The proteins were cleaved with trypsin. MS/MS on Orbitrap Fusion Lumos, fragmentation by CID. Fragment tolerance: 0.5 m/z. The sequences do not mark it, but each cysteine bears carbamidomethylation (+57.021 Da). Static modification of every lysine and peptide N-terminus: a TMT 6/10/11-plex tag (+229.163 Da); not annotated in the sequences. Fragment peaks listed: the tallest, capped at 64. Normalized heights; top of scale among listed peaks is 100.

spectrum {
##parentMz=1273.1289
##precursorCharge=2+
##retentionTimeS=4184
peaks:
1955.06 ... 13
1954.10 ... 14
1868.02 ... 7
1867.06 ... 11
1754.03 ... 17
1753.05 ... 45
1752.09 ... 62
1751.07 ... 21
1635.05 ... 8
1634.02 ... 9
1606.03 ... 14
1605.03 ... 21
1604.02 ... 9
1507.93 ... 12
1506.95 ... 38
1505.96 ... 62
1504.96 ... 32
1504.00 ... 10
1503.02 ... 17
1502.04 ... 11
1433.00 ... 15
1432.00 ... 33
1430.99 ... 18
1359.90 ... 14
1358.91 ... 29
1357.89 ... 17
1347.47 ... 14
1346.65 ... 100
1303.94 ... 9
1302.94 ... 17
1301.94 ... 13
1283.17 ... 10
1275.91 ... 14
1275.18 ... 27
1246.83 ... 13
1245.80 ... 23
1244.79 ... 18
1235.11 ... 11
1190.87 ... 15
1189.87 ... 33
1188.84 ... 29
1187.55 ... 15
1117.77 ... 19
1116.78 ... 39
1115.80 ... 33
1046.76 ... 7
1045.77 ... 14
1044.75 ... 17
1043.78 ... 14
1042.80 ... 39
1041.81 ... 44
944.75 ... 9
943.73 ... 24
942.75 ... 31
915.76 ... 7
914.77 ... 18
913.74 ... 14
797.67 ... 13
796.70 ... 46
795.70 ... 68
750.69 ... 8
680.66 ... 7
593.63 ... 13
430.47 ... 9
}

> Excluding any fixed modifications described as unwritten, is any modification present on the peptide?
Modifications to report: none.

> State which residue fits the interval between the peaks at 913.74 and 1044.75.
Peak-to-peak difference 131.01; matches methionine (M), residue mass 131.04.

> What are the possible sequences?
SIYSDFVFLEAMYNQGYIR (0.99)

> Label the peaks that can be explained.
y6 at 750.69 | y7 at 913.74 | y8 at 1044.75 | y9 at 1115.80 | y10 at 1244.79 | y11 at 1357.89 | y12 at 1504.96 | y13 at 1604.02 | y14 at 1751.07 | b2 at 430.47 | b3 at 593.63 | b4 at 680.66 | b5 at 795.70 | b6 at 942.75 | b7 at 1041.81 | b8 at 1188.84 | b9 at 1301.94 | b10 at 1430.99 | b11 at 1502.04 | a6 at 914.77 | a12 at 1605.03 | b5 M+1 at 796.70 | y8 M+1 at 1045.77

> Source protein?
NADH dehydrogenase [ubiquinone] 1 alpha subcomplex subunit 10, mitochondrial (Ndufa10, Q99LC3), residues 162 to 180.